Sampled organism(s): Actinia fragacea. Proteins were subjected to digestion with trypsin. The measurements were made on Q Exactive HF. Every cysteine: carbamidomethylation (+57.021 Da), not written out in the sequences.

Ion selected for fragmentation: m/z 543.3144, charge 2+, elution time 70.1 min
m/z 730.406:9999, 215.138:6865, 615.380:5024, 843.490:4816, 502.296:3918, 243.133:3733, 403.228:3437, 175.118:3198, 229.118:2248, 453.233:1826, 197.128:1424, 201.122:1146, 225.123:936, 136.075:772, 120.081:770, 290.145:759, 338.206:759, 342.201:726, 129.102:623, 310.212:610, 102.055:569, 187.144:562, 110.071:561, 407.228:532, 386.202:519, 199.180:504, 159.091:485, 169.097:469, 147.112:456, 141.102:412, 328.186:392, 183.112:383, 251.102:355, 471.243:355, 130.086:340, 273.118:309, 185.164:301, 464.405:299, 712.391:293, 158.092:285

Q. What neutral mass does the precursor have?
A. Computed: 1084.614 Da. Method: (m/z − 1.00728) × 2.

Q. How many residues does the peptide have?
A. It has 9 residues.

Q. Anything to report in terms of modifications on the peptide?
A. No, none to report.

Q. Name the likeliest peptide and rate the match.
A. ELIDLVLDR, confident

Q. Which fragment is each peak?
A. 102.055 a1, 158.092 y1-NH3, 175.118 y1, 201.122 internal ID-CO, 215.138 a2, 225.123 b2-H2O, 229.118 internal ID, 243.133 b2, 273.118 y2-NH3, 290.145 y2, 328.186 internal DLV, 338.206 b3-H2O, 342.201 internal LID, 386.202 y3-NH3, 403.228 y3, 453.233 b4-H2O, 471.243 b4, 502.296 y4, 615.380 y5, 712.391 y6-H2O, 730.406 y6, 843.490 y7

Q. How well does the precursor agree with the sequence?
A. From the calculated m/z, 543.3137, an error of +1.3 ppm follows.